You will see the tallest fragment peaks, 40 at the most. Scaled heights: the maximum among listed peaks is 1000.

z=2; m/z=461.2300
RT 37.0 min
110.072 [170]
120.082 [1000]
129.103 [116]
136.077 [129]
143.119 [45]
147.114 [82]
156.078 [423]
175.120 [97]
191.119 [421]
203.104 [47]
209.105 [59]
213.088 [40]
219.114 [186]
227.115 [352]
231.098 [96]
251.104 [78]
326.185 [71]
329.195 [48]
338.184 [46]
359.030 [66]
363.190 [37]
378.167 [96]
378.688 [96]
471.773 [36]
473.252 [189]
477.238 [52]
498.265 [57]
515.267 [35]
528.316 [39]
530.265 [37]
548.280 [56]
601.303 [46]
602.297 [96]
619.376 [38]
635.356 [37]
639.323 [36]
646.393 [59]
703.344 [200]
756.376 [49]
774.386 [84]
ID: FATEFVAH, high, 99%
PTMs: none
Precursor mass error: +6.8 ppm
Intensity explained: 75%
Order not fixed by the main ion series: none
Peak annotations: immonium H 110.072, immonium F 120.082, y(1)+ 156.078, a(2)+ 191.119, int TE-CO 203.104, y(2)-H2O+ 209.105, int TE-H2O 213.088, b(2)+ 219.114, y(2)+ 227.115, int TE 231.098, y(3)+ 326.185, int TEF 378.167, y(7)-H2O++ 378.688, y(4)+ 473.252, int TEFV 477.238, y(5)+ 602.297, y(6)+ 703.344, y(7)-H2O+ 756.376, y(7)+ 774.386

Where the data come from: Sampled organism(s): Homo sapiens. Acquired with HCD fragmentation.